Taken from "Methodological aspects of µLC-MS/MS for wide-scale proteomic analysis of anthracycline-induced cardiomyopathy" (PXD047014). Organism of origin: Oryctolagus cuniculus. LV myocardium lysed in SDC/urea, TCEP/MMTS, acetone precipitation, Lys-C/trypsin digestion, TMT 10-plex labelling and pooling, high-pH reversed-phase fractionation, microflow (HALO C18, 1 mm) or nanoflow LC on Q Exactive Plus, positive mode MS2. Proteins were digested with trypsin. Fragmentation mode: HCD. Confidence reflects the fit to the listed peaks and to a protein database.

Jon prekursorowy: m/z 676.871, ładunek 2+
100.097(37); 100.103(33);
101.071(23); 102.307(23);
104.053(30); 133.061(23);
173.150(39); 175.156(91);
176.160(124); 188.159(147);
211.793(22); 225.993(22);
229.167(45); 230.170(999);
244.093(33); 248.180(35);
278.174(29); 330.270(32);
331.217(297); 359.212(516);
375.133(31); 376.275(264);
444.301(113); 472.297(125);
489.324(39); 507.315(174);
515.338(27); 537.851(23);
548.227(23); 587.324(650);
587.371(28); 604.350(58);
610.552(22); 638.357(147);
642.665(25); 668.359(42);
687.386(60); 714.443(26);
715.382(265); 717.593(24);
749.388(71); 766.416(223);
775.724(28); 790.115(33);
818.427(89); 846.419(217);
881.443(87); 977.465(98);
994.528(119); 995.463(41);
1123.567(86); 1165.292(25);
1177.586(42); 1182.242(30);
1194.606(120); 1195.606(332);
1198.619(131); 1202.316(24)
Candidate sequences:
- [+229.1629]-EIDQMMK[+229.1629] | secure, 99%
Mods: a TMT 6/10/11-plex tag on the N-terminus and a TMT 6/10/11-plex tag on K7; Elemental formula: C52[13C]8H103N11[15N]2O17S2; Theoretical neutral mass: 1351.7245 Da; Explained intensity: 71%; Backbone bonds with an ion: 6 of 6; Organism: Oryctolagus cuniculus; Observed mass: 1351.727 Da; Residues whose order the peaks leave open: none
Assigned peaks: 101.071 imm. Q; 104.053 imm. M; 230.170 intact tag; 244.093 DQ internal; 331.217 a1; 359.212 b1; 375.133 DQM internal; 376.275 y1; 444.301 a2; 472.297 b2; 507.315 y2; 587.324 b3; 638.357 y3; 668.359 precursor-17^2; 687.386 a4; 715.382 b4; 749.388 y4-17; 766.416 y4; 818.427 a5; 846.419 b5; 881.443 y5; 977.465 b6; 994.528 y6